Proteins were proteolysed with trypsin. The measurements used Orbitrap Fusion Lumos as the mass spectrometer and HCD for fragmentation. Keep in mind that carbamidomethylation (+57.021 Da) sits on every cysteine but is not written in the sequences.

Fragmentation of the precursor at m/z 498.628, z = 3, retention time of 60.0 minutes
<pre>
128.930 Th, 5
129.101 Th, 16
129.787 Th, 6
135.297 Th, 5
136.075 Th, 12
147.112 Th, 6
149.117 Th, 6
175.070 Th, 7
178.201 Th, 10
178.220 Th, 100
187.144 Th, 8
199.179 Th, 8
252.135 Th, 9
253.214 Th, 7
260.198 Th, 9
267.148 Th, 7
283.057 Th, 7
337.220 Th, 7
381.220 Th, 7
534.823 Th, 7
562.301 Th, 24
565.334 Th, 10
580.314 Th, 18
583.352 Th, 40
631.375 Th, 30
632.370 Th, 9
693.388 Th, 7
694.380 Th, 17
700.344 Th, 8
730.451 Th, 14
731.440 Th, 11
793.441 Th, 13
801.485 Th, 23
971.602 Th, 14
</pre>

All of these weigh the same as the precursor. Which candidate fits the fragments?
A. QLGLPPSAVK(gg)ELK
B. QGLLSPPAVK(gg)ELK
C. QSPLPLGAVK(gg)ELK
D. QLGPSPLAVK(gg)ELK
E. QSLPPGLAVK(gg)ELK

Option E: QSLPPGLAVK(gg)ELK.

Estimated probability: 99%
Fragment ions: y_10²⁺ at 583.352, y_4 at 631.375, b_6-H2O at 562.301, y_6 at 801.485, b_6 at 580.314, y_1-H2O at 129.101, y_8 at 971.602, y_5 at 730.451, y_2 at 260.198, internal-PPG at 252.135, y_9²⁺ at 534.823, b_7 at 693.388, y_1 at 147.112